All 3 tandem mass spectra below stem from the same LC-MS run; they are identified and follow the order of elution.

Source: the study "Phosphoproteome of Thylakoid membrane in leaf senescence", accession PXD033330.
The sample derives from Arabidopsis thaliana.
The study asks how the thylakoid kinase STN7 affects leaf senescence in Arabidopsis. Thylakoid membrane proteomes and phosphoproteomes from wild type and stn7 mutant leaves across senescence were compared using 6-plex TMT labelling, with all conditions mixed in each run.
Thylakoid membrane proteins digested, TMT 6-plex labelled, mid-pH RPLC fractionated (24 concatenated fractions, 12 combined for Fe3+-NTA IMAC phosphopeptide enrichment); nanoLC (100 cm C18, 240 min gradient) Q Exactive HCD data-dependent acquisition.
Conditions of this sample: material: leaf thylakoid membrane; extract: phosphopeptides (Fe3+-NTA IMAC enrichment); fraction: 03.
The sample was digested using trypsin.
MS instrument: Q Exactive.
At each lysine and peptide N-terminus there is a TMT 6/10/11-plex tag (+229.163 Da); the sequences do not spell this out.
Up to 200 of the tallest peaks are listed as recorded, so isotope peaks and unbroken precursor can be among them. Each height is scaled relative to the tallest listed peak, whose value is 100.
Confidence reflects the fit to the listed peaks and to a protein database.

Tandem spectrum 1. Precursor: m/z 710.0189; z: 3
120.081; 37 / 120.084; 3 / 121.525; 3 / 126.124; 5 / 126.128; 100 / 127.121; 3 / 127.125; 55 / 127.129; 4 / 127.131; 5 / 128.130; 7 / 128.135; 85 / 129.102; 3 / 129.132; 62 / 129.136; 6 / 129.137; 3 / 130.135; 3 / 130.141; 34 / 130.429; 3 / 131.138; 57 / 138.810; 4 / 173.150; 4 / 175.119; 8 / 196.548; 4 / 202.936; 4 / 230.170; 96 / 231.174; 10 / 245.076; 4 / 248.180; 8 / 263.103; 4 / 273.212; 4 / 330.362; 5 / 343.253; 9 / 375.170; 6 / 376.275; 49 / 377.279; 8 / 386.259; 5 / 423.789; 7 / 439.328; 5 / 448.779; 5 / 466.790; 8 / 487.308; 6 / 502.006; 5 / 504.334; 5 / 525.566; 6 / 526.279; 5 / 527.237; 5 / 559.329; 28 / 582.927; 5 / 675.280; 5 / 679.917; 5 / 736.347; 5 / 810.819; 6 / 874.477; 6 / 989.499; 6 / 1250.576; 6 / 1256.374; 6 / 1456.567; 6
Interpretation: LSELSDDEDFDEQK - high
PTMs: only the fixed ones; Error: +4.1 ppm; Residues whose order the peaks leave open: S2-E3, L4-D6, E8-E12
Ion assignments: reporter = 126.128 | tag ion = 230.170 | reporter = 128.135 | reporter = 129.132 | reporter = 131.138 | reporter = 127.125 | y1 = 376.275 | Imm-F = 120.081 | reporter = 130.141 | b3 = 559.329 | tag ion iso1 = 231.174 | b1 = 343.253 | y1 iso1 = 377.279 | reporter = 128.130 | y2-NH3 = 487.308 | b7 = 989.499 | b6 = 874.477 | reporter = 129.136 | reporter = 127.131 | y2 = 504.334 | reporter = 126.124 | reporter = 127.129 | reporter = 130.135 | reporter = 127.121 | reporter = 129.137

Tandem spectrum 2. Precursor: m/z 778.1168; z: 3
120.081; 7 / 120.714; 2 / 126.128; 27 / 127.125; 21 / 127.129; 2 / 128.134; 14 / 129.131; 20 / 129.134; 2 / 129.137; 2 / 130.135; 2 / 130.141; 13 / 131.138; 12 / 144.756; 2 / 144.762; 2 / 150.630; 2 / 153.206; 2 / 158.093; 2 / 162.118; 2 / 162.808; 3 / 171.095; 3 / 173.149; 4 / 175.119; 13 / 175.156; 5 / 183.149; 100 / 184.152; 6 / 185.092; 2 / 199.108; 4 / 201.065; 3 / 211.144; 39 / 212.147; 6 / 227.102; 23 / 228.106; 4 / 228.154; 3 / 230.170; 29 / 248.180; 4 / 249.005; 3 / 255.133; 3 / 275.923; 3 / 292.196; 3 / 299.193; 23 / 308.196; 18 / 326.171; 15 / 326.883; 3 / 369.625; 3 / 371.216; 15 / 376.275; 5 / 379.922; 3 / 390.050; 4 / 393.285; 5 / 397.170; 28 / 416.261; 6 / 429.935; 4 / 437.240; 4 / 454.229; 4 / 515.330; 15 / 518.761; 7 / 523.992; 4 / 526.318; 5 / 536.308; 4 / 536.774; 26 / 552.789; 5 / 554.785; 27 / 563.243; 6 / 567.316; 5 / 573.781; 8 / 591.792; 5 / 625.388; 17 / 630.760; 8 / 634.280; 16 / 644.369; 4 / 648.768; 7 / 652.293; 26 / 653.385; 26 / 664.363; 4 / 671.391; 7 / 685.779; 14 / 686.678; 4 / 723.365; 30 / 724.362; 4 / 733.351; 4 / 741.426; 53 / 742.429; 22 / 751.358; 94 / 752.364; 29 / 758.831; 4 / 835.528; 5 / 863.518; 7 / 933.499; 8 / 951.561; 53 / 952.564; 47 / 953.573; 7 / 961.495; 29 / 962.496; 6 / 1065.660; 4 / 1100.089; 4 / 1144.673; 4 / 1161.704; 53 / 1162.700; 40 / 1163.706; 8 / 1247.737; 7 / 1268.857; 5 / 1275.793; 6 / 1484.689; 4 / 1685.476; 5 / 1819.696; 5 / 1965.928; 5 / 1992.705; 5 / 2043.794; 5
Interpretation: S[Phospho]PSAVPLPLPLPLPEVAGIR - very high
PTMs: phosphorylation on S1; Error: +5.0 ppm; Residues whose order the peaks leave open: P2-A4, P6-L7, P8-L9, P10-L11, P12-L13, A17-I19
Ion assignments: PL-CO internal = 183.149 | b5 = 751.358 | y9 = 951.561 | y7 = 741.426 | y11 = 1161.704 | y9 iso1 = 952.564 | y11 iso1 = 1162.700 | PL internal = 211.144 | a5 = 723.365 | b5 iso1 = 752.364 | tag ion = 230.170 | b7 = 961.495 | b1 = 397.170 | reporter = 126.128 | b4 = 652.293 | b5-H3PO4 = 653.385 | PE internal = 227.102 | y7 iso1 = 742.429 | reporter = 127.125 | reporter = 129.131 | PLP internal = 308.196 | b4-H2O = 634.280 | y7++ = 371.216 | PEV internal = 326.171 | y5 = 515.330 | reporter = 128.134 | y1 = 175.119 | reporter = 130.141 | reporter = 131.138 | a7 = 933.499 | y11 iso2 = 1163.706 | y9 iso2 = 953.573 | b7-H3PO4 = 863.518 | b7 iso1 = 962.496 | PL internal iso1 = 212.147 | y4 = 416.261 | b3-H2O = 563.243 | PL-CO internal iso1 = 184.152 | PEVAGI internal = 567.316 | a5 iso1 = 724.362 | PLPE internal = 437.240 | PLPEV internal = 536.308 | b5-H2O = 733.351 | y11-NH3 = 1144.673 | PEVAG internal = 454.229 | y6 = 644.369 | PE internal iso1 = 228.106 | PE-CO internal = 199.108 | reporter = 129.137 | PS internal = 185.092 | reporter = 130.135 | y1-NH3 = 158.093 | reporter = 127.129 | reporter = 129.134

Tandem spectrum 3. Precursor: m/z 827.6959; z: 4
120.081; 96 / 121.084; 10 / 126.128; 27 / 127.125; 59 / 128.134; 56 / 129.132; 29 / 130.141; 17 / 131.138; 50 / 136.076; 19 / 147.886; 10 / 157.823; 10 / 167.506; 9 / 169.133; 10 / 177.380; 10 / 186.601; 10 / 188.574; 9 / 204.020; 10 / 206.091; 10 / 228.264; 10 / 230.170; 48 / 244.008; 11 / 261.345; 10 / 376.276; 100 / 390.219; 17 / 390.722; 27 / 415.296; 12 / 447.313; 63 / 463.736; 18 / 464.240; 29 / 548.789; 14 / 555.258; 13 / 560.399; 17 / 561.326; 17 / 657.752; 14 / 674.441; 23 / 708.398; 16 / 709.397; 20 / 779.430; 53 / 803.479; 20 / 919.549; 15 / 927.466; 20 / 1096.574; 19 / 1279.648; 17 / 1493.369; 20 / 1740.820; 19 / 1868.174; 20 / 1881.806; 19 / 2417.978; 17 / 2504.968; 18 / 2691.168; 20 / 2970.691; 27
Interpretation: LAM[Oxidation]FAM[Oxidation]LGFFIQAYVTGEGPVENLAK - high
PTMs: oxidation on M3 and oxidation on M6; Error: +3.2 ppm; Residues whose order the peaks leave open: L1-M3, M6-G8, F9-V21
Ion assignments: y1 = 376.276 | Imm-F = 120.081 | y2 = 447.313 | reporter = 127.125 | reporter = 128.134 | b5 = 779.430 | reporter = 131.138 | tag ion = 230.170 | reporter = 129.132 | reporter = 126.128 | y4 = 674.441 | y5 = 803.479 | Imm-Y = 136.076 | b8 = 1096.574 | y3 = 560.399 | reporter = 130.141 | b3 = 561.326 | b4 = 708.398 | Imm-F iso1 = 121.084